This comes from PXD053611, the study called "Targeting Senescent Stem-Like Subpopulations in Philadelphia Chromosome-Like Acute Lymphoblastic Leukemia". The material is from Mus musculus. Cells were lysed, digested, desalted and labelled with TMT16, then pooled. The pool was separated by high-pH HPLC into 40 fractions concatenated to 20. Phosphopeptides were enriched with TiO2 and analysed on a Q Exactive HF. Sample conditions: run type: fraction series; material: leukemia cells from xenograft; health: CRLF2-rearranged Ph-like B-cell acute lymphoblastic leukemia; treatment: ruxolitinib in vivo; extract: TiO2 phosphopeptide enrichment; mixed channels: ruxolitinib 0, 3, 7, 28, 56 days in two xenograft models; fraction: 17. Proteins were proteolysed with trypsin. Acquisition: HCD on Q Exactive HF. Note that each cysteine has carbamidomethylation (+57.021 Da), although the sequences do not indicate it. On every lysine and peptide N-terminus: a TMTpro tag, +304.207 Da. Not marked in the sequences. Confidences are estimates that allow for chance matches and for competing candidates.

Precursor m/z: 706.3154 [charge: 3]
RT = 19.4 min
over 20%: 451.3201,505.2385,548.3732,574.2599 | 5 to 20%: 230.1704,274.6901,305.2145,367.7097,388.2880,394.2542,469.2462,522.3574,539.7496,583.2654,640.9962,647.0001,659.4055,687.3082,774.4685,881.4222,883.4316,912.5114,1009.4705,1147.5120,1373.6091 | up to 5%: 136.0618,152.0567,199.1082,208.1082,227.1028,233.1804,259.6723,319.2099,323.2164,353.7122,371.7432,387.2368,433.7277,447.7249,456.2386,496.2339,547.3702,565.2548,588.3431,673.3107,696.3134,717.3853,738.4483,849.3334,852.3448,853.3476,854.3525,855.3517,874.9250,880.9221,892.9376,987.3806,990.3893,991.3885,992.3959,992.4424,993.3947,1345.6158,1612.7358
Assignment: GRSECDS[Phospho]S[Phospho]PEPK
Confidence: firm
Runners-up: n/a
Modified residues: phosphorylation on S7 and phosphorylation on S8
Precursor mass error: +2.3 ppm
Intensity explained: 49%
Protein: Serine/arginine repetitive matrix protein 2 (Srrm2, Q8BTI8)
Residues: 1432-1443
Organism: Mus musculus
Neutral mass: 2115.924 Da
What each peak is: 199.11 (internal PE-CO), 227.10 (internal PE), 259.67 (b2^2), 274.69 (y2^2), 305.21 (whole tag), 367.71 (b4^2), 447.72 (b5^2), 451.32 (y1), 496.23 (b6-H2O^2), 505.24 (b6^2), 539.75 (b7-H3PO4^2), 548.37 (y2), 588.34 (b3-NH3), 659.41 (y3-H2O), 717.39 (b4-NH3), 774.47 (y4), 992.44 (b6-NH3), 1009.47 (b6)